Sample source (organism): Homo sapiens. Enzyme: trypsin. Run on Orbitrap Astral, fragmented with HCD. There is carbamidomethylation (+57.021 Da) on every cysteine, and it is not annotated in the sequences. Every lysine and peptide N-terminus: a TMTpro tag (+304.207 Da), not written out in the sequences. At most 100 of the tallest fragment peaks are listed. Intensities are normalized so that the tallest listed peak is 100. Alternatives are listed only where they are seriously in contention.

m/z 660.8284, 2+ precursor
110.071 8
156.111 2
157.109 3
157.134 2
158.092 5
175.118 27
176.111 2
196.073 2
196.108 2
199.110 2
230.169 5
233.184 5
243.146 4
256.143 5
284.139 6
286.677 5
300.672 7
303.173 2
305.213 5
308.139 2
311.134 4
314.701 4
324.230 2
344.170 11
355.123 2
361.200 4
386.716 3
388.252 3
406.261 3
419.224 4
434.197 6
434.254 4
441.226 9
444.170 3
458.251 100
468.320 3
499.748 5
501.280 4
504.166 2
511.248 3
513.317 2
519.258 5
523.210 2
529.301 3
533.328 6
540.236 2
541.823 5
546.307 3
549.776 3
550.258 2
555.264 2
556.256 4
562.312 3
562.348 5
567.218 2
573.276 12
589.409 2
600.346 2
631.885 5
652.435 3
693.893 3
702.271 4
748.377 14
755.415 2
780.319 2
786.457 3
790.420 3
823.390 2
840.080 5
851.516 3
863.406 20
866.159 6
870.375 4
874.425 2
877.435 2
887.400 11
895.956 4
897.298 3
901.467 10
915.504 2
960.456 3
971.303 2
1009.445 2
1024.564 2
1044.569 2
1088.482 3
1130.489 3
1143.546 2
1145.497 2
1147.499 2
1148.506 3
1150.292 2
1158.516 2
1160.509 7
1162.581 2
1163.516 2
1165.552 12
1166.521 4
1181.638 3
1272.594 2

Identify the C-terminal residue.
Arginine, i.e. R.

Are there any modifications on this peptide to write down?
Nope.

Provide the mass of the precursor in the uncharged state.
Result 1319.642 Da; calc: (m/z − 1.00728) × 2.

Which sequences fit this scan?
EGAADDPWR - high

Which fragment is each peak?
175.118 = y1, 361.200 = y2, 458.251 = y3, 573.276 = y4, 887.400 = y8, 434.254 = b1, 562.312 = b3, 748.377 = b5, 863.406 = b6, 960.456 = b7, 157.109 = y1-H2O, 158.092 = y1-NH3, 344.170 = y2-NH3, 441.226 = y3-NH3, 555.264 = y4-H2O, 556.256 = y4-NH3, 870.375 = y8-NH3, 406.261 = a1, 256.143 = int. PW-CO, 284.139 = int. PW, 305.213 = cleaved tag

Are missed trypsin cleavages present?
It has none.